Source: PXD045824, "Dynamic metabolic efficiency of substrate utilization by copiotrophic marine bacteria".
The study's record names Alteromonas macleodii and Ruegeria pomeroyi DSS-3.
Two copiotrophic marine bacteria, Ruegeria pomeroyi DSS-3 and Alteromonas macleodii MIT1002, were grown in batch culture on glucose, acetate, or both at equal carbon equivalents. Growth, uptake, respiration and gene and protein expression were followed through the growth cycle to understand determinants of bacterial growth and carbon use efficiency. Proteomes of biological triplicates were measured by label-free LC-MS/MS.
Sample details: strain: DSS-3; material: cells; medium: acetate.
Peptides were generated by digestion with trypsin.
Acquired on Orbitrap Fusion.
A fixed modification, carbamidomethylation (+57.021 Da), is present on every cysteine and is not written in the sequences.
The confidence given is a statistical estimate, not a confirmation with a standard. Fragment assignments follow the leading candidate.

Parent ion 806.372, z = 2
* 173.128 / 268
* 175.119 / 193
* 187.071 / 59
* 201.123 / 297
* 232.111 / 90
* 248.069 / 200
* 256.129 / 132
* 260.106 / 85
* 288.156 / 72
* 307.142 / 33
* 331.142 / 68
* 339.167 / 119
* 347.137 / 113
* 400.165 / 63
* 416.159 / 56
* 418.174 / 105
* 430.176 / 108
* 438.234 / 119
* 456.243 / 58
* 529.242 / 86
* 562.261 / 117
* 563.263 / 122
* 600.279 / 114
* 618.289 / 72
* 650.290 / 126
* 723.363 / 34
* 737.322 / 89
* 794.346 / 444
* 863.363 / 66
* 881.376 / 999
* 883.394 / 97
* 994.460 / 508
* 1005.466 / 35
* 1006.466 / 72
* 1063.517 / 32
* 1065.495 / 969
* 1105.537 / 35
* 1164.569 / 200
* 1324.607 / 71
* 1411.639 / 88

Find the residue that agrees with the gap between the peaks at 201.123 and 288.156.
With a residue mass of 87.032, serine (S) matches the gap of 87.033.

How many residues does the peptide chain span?
16 amino acid residues.

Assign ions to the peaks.
a2: 173.128
y1: 175.119
b2: 201.123
int(CV-CO): 232.111
int(SC): 248.069
int(CV): 260.106
b3: 288.156
int(CVA): 331.142
int(SCV): 347.137
y3-NH3: 418.174
b4-H2O: 430.176
b5-H2O: 529.242
b6-H2O: 600.279
b6: 618.289
y6: 650.290
y7: 737.322
y8: 794.346
y9-H2O: 863.363
y9: 881.376
y10: 994.460
y11: 1065.495
y12: 1164.569
y13: 1324.607
y14: 1411.639

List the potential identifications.
SLSCVAISGSGTGMER
How sure: confident